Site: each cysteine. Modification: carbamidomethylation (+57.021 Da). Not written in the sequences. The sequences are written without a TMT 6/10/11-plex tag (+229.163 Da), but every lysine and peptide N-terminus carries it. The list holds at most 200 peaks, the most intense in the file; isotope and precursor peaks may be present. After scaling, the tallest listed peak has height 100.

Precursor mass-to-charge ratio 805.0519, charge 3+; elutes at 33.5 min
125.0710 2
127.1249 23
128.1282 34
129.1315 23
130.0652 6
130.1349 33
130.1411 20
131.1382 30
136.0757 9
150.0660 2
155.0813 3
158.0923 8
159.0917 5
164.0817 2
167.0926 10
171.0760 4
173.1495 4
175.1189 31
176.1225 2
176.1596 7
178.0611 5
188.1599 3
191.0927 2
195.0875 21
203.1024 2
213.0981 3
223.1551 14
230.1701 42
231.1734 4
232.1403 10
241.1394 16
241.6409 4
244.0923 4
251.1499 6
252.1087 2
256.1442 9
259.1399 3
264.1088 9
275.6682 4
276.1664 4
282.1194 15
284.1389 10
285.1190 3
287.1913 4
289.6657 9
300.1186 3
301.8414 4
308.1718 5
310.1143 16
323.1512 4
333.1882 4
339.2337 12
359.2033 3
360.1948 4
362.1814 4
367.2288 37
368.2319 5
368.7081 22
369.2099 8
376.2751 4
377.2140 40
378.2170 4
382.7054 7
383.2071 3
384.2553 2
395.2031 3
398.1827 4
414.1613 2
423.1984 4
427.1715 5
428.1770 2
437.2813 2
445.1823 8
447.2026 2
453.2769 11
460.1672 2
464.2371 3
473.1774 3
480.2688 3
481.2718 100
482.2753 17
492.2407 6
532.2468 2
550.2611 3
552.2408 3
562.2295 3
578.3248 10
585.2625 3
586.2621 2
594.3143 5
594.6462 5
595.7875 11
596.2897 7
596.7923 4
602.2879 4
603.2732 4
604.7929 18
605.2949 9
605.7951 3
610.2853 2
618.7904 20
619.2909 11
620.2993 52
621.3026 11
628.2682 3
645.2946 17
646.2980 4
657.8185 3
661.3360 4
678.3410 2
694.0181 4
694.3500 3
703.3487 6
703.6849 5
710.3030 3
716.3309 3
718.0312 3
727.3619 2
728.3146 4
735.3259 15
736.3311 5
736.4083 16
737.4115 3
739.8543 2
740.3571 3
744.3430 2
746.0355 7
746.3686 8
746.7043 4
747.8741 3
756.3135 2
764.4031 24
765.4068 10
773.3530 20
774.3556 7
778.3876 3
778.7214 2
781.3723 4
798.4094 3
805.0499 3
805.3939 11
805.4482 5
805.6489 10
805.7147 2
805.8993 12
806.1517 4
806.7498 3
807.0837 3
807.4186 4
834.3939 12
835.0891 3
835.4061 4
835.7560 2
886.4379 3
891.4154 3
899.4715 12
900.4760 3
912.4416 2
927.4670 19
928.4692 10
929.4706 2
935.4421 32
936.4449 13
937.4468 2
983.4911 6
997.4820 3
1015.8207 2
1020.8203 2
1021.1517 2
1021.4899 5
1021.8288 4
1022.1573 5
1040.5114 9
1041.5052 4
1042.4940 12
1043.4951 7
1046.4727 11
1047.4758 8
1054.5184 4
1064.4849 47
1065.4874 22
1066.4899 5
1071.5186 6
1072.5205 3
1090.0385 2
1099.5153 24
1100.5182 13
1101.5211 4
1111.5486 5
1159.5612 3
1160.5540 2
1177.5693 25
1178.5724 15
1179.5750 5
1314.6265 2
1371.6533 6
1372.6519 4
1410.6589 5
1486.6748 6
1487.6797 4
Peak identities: y1 +R at 175.1189; y2 +T at 276.1664; y3 +T at 377.2140; y4 +D at 492.2407; y5 +Q at 620.2993; y6 +D at 735.3259; y7 +V at 834.3939; y8 +T at 935.4421; y9 +E at 1064.4849; y10 +I at 1177.5693; y11 +H at 1314.6265; y11^2 at 657.8185; y12 +G at 1371.6533; y13 +N[+0.9840] at 1486.6748; b1 +H at 367.2288; b2 +N at 481.2718; b2^2 at 241.1394; b3 +P at 578.3248; b3^2 at 289.6657; b4 +W at 764.4031; b4^2 at 382.7054; b5 +Y at 927.4670; b5^2 at 464.2371; b6 +N[+0.9840] at 1042.4940; b7 +G at 1099.5153; b7^2 at 550.2611; b8^2 +H at 618.7904; b10^2 +IE at 739.8543; y1-17 at 158.0923; y2-17 at 259.1399; y3-18 at 359.2033; y5-18 at 602.2879; y5-17 at 603.2732; y9-18 at 1046.4727; y10-18 at 1159.5612; b11-18^2 at 781.3723; a1 at 339.2337; a2 at 453.2769; a4 at 736.4083; a5 at 899.4715; a7 at 1071.5186; precursor^3 at 805.0499; GH-28 internal at 167.0926; GH internal at 195.0875; TT internal at 203.1024; HI-28 internal at 223.1551; DQ internal at 244.0923; HI internal at 251.1499; PW-28 internal at 256.1442; PW internal at 284.1389; GHI internal at 308.1718; N[+0.9840]GH internal at 310.1143; NPW internal at 398.1827; N[+0.9840]GHI internal at 423.1984; PWY internal at 447.2026; DQDT internal at 460.1672; YN[+0.9840]GH internal at 473.1774; PWYN[+0.9840] internal at 562.2295; PWYN[+0.9840]GH internal at 756.3135; immonium Y at 136.0757; immonium W at 159.0917; tag ion at 230.1701; reporter ion at 127.1249; reporter ion at 128.1282; reporter ion at 129.1315; reporter ion at 130.1349; reporter ion at 130.1411; reporter ion at 131.1382; y1+i at 176.1225; tag ion+i at 231.1734; b2^2+i at 241.6409; b1+i at 368.2319; y3+i at 378.2170; b4^2+i at 383.2071; b2+i at 482.2753; b8^2+i at 619.2909; y5+i at 621.3026; y6+i at 736.3311; a4+i at 737.4115; b10^2+i at 740.3571; b4+i at 765.4068; a5+i at 900.4760; b5+i at 928.4692; b5+2i at 929.4706; y8+i at 936.4449; y8+2i at 937.4468; b6+i at 1043.4951; y9-18+i at 1047.4758; y9+i at 1065.4874; y9+2i at 1066.4899; a7+i at 1072.5205; b7+i at 1100.5182; b7+2i at 1101.5211; y10+i at 1178.5724; y10+2i at 1179.5750; y12+i at 1372.6519; y13+i at 1487.6797
Likeliest peptide: HNPWYN[+0.9840]GHIETVDQDTTR 0.99
Theoretical neutral mass: 2412.1297 Da; Precursor mass error: +1.7 ppm; Intensity explained: 71%; Backbone bonds with an ion: 17 of 17; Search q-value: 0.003; Neutral mass: 2412.134 Da

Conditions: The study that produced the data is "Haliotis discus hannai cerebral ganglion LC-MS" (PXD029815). The sample comes from Haliotis discus hannai. Ganglia lysed in urea/SDS buffer, trypsin digested, desalted, TMT 10-plex labelled, high-pH C18 fractionated into 10 fractions; EASY-nLC 1200 with Q Exactive HF-X, positive DDA, top-40 HCD. Recorded for this sample: run type: fraction series; material: cerebral ganglion; time of day: 00:00 (group D) and 12:00 (group L) mixed in TMT set. The protease used was trypsin. Which fragmentation method? HCD.